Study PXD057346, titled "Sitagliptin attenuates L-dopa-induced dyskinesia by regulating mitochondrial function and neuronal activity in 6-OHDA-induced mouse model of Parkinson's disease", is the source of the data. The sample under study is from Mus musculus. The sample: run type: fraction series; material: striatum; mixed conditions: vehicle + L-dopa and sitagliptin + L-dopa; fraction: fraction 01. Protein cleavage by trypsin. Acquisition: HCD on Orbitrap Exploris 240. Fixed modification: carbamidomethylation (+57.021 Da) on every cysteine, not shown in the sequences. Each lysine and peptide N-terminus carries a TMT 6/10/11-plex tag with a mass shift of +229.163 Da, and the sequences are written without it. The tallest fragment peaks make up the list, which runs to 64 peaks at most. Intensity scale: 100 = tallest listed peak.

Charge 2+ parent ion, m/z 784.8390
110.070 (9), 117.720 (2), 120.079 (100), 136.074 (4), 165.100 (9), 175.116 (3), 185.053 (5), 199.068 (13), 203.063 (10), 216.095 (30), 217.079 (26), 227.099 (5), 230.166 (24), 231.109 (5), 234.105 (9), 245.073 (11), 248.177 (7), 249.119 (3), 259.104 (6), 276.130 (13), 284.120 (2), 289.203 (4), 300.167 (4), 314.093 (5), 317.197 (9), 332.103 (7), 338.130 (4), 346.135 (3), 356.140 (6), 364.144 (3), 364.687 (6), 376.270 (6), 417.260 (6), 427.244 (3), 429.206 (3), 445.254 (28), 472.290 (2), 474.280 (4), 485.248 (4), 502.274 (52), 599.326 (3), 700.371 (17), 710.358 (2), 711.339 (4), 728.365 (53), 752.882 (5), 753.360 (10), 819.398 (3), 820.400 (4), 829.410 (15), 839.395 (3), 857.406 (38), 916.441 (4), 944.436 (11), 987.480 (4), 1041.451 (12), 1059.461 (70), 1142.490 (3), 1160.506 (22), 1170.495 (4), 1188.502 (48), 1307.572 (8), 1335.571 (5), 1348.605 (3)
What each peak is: 234.105 = y2 +QS | 317.197 = b1 +S | 445.254 = b2 +Q | 502.274 = b3 +G | 599.326 = b4 +P | 728.365 = b5 +E | 857.406 = b6 +E | 944.436 = b7 +S | 1059.461 = b8 +D | 1188.502 = b9 +E | 1335.571 = b10 +F | 216.095 = y2-H2O | 217.079 = y2-NH3 | 364.144 = y3-NH3 | 427.244 = b2-H2O | 485.248 = b3-NH3 | 710.358 = b5-H2O | 711.339 = b5-NH3 | 839.395 = b6-H2O | 1041.451 = b8-H2O | 1170.495 = b9-H2O | 289.203 = a1 | 417.260 = a2 | 474.280 = a3 | 700.371 = a5 | 829.410 = a6 | 916.441 = a7 | 1160.506 = a9 | 1307.572 = a10 | 185.053 = internal-SD-H2O | 203.063 = internal-SD | 227.099 = internal-PE | 245.073 = internal-DE | 276.130 = internal-FQ | 284.120 = internal-GPE | 314.093 = internal-ESD-H2O | 332.103 = internal-ESD | 338.130 = internal-PEE-H2O | 356.140 = internal-PEE | 120.079 = immonium F | 230.166 = intact tag
Candidate peptides:
  SQGPEESDEFQS 0.99
Molecular formula: C62[13C]4H98N15[15N]O28
Cleavages seen: 10 of 11
Taxon: Mus musculus
Neutral mass: 1567.663 Da
Stretches of unproven order: Q11-S12